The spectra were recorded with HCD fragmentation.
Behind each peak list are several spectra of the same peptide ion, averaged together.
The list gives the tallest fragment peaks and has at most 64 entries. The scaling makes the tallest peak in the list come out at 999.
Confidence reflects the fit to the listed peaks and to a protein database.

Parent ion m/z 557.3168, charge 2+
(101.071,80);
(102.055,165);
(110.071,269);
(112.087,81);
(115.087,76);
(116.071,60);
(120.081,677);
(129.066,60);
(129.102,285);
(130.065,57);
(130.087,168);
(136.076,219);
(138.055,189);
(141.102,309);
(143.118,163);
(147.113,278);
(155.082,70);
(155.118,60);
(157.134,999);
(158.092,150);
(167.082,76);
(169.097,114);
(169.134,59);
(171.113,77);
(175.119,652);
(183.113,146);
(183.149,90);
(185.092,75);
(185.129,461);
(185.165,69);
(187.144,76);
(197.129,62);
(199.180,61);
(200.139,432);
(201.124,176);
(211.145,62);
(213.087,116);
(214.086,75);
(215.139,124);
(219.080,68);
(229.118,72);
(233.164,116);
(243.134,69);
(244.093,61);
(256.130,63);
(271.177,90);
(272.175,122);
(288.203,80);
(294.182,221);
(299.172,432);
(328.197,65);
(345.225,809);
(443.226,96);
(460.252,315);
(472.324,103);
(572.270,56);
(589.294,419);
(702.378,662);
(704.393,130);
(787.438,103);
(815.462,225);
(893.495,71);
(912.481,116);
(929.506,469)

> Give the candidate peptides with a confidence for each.
AINIIEN[Deamidated]GLR
Posterior probability: 0.99
Alternatives: none close

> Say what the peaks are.
102.055 [imm(E)]; 112.087 [imm(R-NH3)]; 143.118 [GL-CO internal]; 157.134 [a2]; 158.092 [y1-NH3]; 171.113 [GL internal]; 175.119 [y1]; 185.129 [b2]; 215.139 [IE-CO internal]; 243.134 [IE internal]; 271.177 [a3]; 288.203 [y2]; 299.172 [b3]; 328.197 [y3-NH3]; 345.225 [y3]; 443.226 [y4-NH3]; 460.252 [y4]; 572.270 [y5-NH3]; 589.294 [y5]; 702.378 [y6]; 815.462 [y7]; 912.481 [y8-NH3]; 929.506 [y8]

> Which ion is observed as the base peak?
m/z 157.134, ion a2, the first 2 residues (AI), charge 1+, minus CO.